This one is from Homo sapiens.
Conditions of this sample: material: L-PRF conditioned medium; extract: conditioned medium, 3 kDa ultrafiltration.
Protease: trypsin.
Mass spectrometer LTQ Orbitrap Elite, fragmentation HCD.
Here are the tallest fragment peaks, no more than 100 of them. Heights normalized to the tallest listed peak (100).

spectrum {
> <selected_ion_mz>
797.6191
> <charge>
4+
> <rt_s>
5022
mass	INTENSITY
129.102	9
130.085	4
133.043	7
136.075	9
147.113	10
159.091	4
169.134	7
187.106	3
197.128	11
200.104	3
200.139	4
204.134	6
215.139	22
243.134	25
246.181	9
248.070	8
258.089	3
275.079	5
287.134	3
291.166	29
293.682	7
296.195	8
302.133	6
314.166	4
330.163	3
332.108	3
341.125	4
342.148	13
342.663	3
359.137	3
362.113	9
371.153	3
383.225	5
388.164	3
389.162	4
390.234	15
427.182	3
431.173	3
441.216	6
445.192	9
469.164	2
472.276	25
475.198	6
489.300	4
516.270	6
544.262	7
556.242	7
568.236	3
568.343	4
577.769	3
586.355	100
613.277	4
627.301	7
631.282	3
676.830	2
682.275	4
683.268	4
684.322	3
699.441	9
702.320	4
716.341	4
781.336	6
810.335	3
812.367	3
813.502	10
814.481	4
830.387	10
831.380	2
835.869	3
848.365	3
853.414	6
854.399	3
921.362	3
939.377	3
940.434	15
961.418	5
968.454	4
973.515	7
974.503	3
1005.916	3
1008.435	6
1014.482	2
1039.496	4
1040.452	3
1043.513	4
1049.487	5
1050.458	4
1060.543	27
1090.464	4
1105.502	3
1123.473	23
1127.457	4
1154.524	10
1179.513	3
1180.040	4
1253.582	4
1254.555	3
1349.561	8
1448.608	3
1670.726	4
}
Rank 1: LESDVSAQMEYC[Carbamidomethyl]RTPC[Carbamidomethyl]TVSC[Carbamidomethyl]NIPVVSGK
Confidence in the match: secure
Theoretical neutral mass: 3186.4454 Da
Error: +0.6 ppm
Share of listed intensity explained: 67%
Bond coverage: 19 of 27
Taxon: Homo sapiens
Observed mass: 3186.447 Da
Peaks accounted for:
y1-H2O	129.10
y1-NH3	130.09
Imm-C(cam)	133.04
Imm-Y	136.08
y1	147.11
int PV-CO	169.13
y2-NH3	187.11
int PV	197.13
int AQ	200.10
y2	204.13
a2	215.14
b2	243.13
int SC[Carbamidomethyl]	248.07
int PC[Carbamidomethyl]	258.09
int C[Carbamidomethyl]N	275.08
int SAQ	287.13
y3	291.17
y6++	293.68
int PVV	296.20
int SDV	302.13
b3	330.16
int ESD	332.11
int TPC[Carbamidomethyl]-H2O	341.13
int TPC[Carbamidomethyl]	359.14
int SC[Carbamidomethyl]N	362.11
int PVVS	383.23
int C[Carbamidomethyl]NI	388.16
y4	390.23
b4-H2O	427.18
int ESDV	431.17
b4	445.19
y5-NH3	472.28
int SC[Carbamidomethyl]NI	475.20
y5	489.30
b5	544.26
y6-H2O	568.34
y6	586.36
b6-H2O	613.28
b6	631.28
b7-H2O	684.32
y7	699.44
b7	702.32
b8-H2O	812.37
b8	830.39
b14++	835.87
b9	961.42
y9	973.52
b17-H2O++	1005.92
y10-NH3	1043.51
y18++	1049.49
y10	1060.54
b10	1090.46
y19-NH3++	1105.50
b14	1670.73